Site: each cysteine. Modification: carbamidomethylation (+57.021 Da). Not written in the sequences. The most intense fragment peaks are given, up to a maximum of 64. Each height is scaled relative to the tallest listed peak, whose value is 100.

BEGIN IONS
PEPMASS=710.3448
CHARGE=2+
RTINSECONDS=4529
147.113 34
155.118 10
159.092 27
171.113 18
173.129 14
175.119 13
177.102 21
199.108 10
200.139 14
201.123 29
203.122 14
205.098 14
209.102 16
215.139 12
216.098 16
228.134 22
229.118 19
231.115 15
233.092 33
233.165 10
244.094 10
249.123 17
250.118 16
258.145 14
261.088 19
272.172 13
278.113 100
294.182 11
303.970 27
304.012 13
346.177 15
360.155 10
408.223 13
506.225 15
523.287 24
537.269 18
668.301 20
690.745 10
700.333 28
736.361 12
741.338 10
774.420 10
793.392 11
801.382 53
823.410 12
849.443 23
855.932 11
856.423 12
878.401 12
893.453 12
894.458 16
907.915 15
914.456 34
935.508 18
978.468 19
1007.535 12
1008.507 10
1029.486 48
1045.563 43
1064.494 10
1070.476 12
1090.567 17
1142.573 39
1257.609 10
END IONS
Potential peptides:
* YNLDLTYENFK - 0.99
Error: +2.3 ppm
Share of listed intensity explained: 35%
Cleavages seen: 9 of 10
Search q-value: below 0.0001
Organism: Bos taurus
Observed mass: 1418.675 Da
Peak assignments: y1 = 147.113 | y2 = 294.182 | y3 = 408.223 | y4 = 537.269 | y5 = 700.333 | y6 = 801.382 | y7 = 914.456 | y8 = 1029.486 | y9 = 1142.573 | b2 = 278.113 | b4 = 506.225 | b2-NH3 = 261.088 | a2 = 250.118

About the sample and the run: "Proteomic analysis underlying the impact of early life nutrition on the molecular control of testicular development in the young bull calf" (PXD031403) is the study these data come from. Derived from Bos taurus. Sample details: material: testes parenchyma. Protease for the digest: trypsin. Instrument: Q Exactive, HCD.